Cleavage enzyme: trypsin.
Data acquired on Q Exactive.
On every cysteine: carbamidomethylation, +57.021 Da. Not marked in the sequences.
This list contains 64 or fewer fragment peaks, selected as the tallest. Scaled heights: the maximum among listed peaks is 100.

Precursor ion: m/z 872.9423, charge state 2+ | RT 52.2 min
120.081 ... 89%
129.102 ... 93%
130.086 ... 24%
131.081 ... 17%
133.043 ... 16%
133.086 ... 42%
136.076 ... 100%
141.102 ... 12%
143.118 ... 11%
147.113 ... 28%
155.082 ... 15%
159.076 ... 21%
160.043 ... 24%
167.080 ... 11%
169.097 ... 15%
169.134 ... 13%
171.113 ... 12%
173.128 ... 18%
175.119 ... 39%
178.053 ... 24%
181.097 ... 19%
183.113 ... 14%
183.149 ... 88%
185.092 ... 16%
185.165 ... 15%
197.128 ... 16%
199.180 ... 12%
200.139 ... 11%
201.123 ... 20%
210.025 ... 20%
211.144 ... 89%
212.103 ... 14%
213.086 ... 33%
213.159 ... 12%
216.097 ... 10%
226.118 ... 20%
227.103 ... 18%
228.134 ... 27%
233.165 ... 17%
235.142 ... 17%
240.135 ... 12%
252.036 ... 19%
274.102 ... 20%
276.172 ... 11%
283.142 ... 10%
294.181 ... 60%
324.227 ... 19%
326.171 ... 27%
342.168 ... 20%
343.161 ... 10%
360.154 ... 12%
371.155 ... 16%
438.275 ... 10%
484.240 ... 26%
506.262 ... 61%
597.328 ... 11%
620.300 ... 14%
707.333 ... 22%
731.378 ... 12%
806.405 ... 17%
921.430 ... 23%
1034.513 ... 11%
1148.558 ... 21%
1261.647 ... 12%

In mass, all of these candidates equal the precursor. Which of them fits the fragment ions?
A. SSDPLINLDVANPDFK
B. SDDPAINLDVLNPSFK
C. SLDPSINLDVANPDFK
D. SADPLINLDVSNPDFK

D fits best. Match counts for b and y ions: 4 for A, 2 for B, 5 for C and 15 for D.

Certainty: very high
Peak assignments:
120.081: F immonium
129.102: y1-H2O
130.086: y1-NH3
131.081: a2
147.113: y1
159.076: b2
274.102: b3
276.172: y2-H2O
294.181: y2
324.227: int. PLI
326.171: int. DPL
343.161: a4
360.154: int. PDF
371.155: b4
484.240: b5
506.262: y4
597.328: b6
620.300: y5
707.333: y6
806.405: y7
921.430: y8
1034.513: y9
1148.558: y10
1261.647: y11